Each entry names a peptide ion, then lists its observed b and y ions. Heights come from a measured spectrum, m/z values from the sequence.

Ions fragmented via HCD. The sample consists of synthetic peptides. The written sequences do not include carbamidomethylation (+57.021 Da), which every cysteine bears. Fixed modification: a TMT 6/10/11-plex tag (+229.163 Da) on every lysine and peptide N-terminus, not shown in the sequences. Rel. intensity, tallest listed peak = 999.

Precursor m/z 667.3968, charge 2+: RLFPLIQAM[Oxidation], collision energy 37
166.053 320 y1
237.090 260 y2
365.149 40 y3
372.242 170 b4²⁺
386.271 90 b1
428.784 490 b5²⁺
478.233 10 y4
485.326 450 b6²⁺
499.355 40 b2
549.355 999 b7²⁺
584.874 220 b8²⁺
646.424 160 b3
688.370 20 y6
743.477 30 b4
856.561 579 b5
969.645 470 b6
1097.703 210 b7
1168.740 40 b8

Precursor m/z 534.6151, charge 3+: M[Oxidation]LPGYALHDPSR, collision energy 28
175.119 90 y1
262.151 10 y2
306.148 629 y5²⁺
359.204 999 y3
362.690 220 y6²⁺
377.206 50 b1
398.209 150 y7²⁺
474.231 350 y4
479.741 30 y8²⁺
490.290 180 b2
556.778 50 y10²⁺
564.807 100 b8²⁺
611.290 619 y5
613.320 40 y11²⁺
622.321 420 b9²⁺
644.364 240 b4
724.374 180 y6
795.411 100 y7
807.427 170 b5
878.464 250 b6
991.548 140 b7
1015.496 10 y9

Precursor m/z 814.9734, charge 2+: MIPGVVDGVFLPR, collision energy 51
175.119 240 y1
272.172 260 y2
361.211 999 b1
385.256 50 y3
474.295 320 b2
532.324 30 y4
571.348 10 b3
578.330 20 y11²⁺
628.369 220 b4
631.393 10 y5
688.414 230 y6
727.437 130 b5
803.441 10 y7
941.533 30 b7
998.554 30 b8
1155.652 20 y11

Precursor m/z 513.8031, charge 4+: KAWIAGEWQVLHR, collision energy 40
156.593 50 y2²⁺
175.119 450 y1
213.135 30 y3²⁺
262.669 10 y4²⁺
294.218 50 b1²⁺
312.178 240 y2
329.736 200 b2²⁺
422.776 789 b3²⁺
425.262 450 y3
479.318 549 b4²⁺
514.836 519 b5²⁺
524.330 500 y4
543.347 749 b6²⁺
587.428 60 b1
607.869 999 b7²⁺
652.389 240 y5
658.465 50 b2
700.908 80 b8²⁺
764.937 40 b9²⁺
838.468 60 y6
844.545 80 b3
957.629 40 b4
1024.532 20 y8
1028.666 30 b5
1085.687 40 b6
1214.730 70 b7

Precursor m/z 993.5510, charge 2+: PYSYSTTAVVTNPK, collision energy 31
376.276 190 y1
473.328 999 y2
490.286 120 b2
577.318 160 b3
587.371 260 y3
688.419 290 y4
740.382 180 b4
787.488 190 y5
827.414 100 b5
886.556 120 y6
928.461 100 b6
957.593 90 y7
1029.509 120 b7
1058.641 90 y8
1100.546 150 b8
1159.688 60 y9
1199.615 210 b9
1298.683 120 b10
1399.731 60 b11
1513.774 60 b12

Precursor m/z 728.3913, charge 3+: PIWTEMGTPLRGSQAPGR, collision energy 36
175.119 520 y1
329.193 333 y3
400.230 166 y4
414.725 62 y8²⁺
440.307 520 b2
519.794 166 y10²⁺
528.289 62 y5
570.318 62 y11²⁺
598.828 104 y12²⁺
615.321 166 y6
626.386 375 b3
664.349 958 y13²⁺
672.342 728 y7
727.434 416 b4
756.416 166 b11²⁺
779.394 541 y15²⁺
784.926 83 b12²⁺
828.443 270 y8
856.477 999 b5
872.433 999 y16²⁺
892.472 541 b14²⁺
927.990 645 b15²⁺
928.975 375 y17²⁺
987.517 229 b6
1005.027 708 b17²⁺
1044.539 354 b7
1145.586 416 b8

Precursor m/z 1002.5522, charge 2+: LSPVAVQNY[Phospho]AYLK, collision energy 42
343.254 999 b1
376.276 959 y1
430.286 909 b2
489.360 490 y2
527.339 60 b3
626.407 519 b4
652.423 350 y3
697.445 709 b5
723.460 230 y4
796.513 280 b6
924.572 110 b7
966.490 70 y5
1038.615 90 b8
1080.533 80 y6
1281.644 50 b9

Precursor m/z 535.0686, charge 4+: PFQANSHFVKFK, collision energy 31
376.276 50 y1
421.937 190 y6³⁺
440.805 170 y3²⁺
450.948 80 y7³⁺
474.291 100 b2
488.962 30 y8³⁺
490.339 519 y4²⁺
506.264 180 b7²⁺
512.641 40 y9³⁺
523.344 60 y2
538.977 40 b10³⁺
563.873 999 y5²⁺
579.798 100 b8²⁺
588.000 10 b11³⁺
602.350 150 b3
629.333 30 b9²⁺
632.403 290 y6²⁺
673.387 140 b4
675.919 150 y7²⁺
732.940 100 y8²⁺
768.459 70 y9²⁺
787.430 160 b5
832.488 20 y10²⁺
874.462 230 b6
906.022 10 y11²⁺
1011.521 10 b7

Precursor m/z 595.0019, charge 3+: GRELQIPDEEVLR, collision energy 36
175.119 566 y1
222.150 67 b2²⁺
286.671 133 b3²⁺
288.203 67 y2
343.213 100 b4²⁺
387.271 166 y3
407.243 666 b5²⁺
429.222 233 y7²⁺
463.785 266 b6²⁺
512.311 33 b7²⁺
516.314 133 y4
569.825 633 b8²⁺
634.346 300 b9²⁺
645.357 500 y5
698.867 799 b10²⁺
748.401 266 b11²⁺
748.907 166 y12²⁺
760.384 200 y6
804.943 100 b12²⁺
857.436 999 y7
926.562 100 b6
970.520 100 y8
1211.663 33 y10
1396.727 33 b10